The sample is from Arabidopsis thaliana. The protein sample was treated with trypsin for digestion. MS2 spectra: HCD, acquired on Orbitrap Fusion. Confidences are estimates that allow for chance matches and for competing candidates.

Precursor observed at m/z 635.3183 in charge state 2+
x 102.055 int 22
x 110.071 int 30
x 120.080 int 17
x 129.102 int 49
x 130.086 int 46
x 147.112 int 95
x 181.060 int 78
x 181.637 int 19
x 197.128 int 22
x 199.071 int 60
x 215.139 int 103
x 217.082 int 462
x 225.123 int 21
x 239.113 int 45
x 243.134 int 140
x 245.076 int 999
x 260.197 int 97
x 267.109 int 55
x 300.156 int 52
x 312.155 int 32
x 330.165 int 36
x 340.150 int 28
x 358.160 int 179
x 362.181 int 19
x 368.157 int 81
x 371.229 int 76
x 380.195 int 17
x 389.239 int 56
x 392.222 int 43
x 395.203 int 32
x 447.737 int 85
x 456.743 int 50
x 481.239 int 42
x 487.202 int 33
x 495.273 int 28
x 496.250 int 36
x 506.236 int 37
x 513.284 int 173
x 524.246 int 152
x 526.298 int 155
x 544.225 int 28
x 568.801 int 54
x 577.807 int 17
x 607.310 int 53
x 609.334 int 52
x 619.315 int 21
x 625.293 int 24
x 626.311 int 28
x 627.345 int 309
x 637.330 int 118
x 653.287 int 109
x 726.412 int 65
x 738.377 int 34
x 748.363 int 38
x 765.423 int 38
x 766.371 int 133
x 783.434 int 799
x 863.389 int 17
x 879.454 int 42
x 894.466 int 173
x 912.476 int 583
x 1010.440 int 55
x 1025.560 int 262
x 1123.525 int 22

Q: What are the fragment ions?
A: 245.076 (b2), 783.434 (y7), 912.476 (y8), 217.082 (a2), 627.345 (y5), 1025.560 (y9), 358.160 (b3), 513.284 (y9++), 894.466 (y8-H2O), 526.298 (y4), 243.134 (int EL), 215.139 (int EL-CO), 260.197 (y2), 147.112 (y1), 447.737 (y8-H2O++), 368.157 (int THE), 371.229 (y3-H2O), 726.412 (y6), 389.239 (y3), 267.109 (int HE), 1010.440 (b9), 568.801 (y10-H2O++), 609.334 (y5-H2O), 300.156 (int LEG), 456.743 (y8++), 129.102 (y1-H2O), 130.086 (y1-NH3), 239.113 (int TH), 392.222 (y7++), 481.239 (int THEL), 765.423 (y7-H2O), 330.165 (a3), 487.202 (b4), 395.203 (int GVTH), 110.071 (Imm-H), 544.225 (b5), 340.150 (b3-H2O), 626.311 (precursor-H2O++), 102.055 (Imm-E), 1123.525 (b10), 225.123 (int EL-H2O), 362.181 (int HEL-H2O), 863.389 (b8-H2O), 380.195 (int HEL), 577.807 (y10++)

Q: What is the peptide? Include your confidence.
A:
1. DELEGVTHELK - near certain